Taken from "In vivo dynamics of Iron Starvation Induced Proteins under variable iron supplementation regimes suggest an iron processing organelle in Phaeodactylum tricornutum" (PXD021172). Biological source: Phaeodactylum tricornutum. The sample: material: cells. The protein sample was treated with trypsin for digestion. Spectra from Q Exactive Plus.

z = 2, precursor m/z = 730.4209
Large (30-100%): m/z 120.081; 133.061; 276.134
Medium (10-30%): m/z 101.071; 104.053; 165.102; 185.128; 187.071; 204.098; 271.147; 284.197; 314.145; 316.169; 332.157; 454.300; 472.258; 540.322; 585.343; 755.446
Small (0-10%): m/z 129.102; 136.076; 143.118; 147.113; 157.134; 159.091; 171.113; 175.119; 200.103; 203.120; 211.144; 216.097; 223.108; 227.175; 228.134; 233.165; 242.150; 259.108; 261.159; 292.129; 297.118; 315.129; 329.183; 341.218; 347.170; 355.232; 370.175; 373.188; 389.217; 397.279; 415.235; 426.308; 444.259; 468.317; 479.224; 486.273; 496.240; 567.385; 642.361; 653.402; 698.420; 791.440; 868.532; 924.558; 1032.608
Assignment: LAMVGLLGLLFQAN (very high, 99%)
Formula: C68H114N16O17S
Share of listed intensity explained: 72%
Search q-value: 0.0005
Protein match: Chlorophyll a-b binding protein, chloroplastic (PTTT1_LOCUS50880, A0A8J9TFJ8)
Residues: 175-188
Measured neutral mass: 1458.827 Da
Order taken from the database: L1-A2
Peak annotations:
  101.071 imm Q
  104.053 imm M
  120.081 imm F
  133.061 y1
  143.118 internal-GL-CO
  157.134 a2
  171.113 internal-GL
  185.128 b2
  187.071 y2-NH3
  200.103 internal-QA
  204.098 y2
  227.175 internal-LL
  233.165 internal-LF-CO
  261.159 internal-LF
  276.134 internal-FQ
  284.197 internal-GLL
  314.145 y3-H2O
  315.129 y3-NH3
  316.169 b3
  332.157 y3
  341.218 internal-GLLG
  347.170 internal-FQA
  389.217 internal-LFQ
  397.279 internal-LLGL
  415.235 b4
  472.258 b5
  479.224 y4
  585.343 b6
  698.420 b7
  755.446 b8
  868.532 b9